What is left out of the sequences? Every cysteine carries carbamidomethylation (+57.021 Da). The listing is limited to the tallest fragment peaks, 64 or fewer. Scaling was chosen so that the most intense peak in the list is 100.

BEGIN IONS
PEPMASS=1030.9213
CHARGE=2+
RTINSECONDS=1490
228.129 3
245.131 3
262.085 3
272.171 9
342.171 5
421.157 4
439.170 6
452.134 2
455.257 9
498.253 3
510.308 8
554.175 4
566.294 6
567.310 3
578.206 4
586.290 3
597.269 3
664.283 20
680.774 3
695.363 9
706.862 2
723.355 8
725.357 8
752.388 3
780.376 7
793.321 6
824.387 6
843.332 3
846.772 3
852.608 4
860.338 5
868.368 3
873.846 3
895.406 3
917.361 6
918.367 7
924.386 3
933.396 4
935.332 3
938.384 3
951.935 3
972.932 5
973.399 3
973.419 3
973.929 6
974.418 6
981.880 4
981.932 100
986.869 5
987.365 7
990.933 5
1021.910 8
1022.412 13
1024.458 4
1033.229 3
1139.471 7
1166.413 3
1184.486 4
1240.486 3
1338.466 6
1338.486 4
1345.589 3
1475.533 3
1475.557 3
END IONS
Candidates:
1) VQNLMHGDEDEEPQS[+79.9663]PR (prob. 0.99)
Matched intensity: 65%
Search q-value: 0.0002
Measured neutral mass: 2059.828 Da
Stretches of unproven order: V1-Q2, P13-Q14, P16-R17
Explained peaks: 272.171 = y2 +PR, 439.170 = y3 +S[+79.9663], 664.283 = y5 +PQ, 793.321 = y6 +E, 1166.413 = y9 +EDE, 1338.486 = y11 +GD, 1475.533 = y12 +H, 860.338 = y14 2+ +LM, 917.361 = y15 2+ +N, 342.171 = b3 +VQN, 455.257 = b4 +L, 586.290 = b5 +M, 723.355 = b6 +H, 780.376 = b7 +G, 895.406 = b8 +D, 1024.458 = b9 +E, 1139.471 = b10 +D, 421.157 = y3-H2O, 566.294 = y5-H3PO4, 824.387 = y7-H3PO4, 1240.486 = y11-H3PO4, 868.368 = y15-H3PO4 2+, 695.363 = a6, 752.388 = a7, 981.932 = prec-H3PO4 2+, 1021.910 = prec-H2O 2+, 1022.412 = prec-NH3 2+, 245.131 = int LM

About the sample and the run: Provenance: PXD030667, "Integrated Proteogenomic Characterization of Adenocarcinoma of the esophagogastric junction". Taxon: Homo sapiens. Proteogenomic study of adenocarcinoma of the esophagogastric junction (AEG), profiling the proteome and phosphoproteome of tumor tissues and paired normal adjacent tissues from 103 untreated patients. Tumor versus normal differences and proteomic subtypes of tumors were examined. enzyme=trypsin. The experiment used autoflex as its mass spectrometer.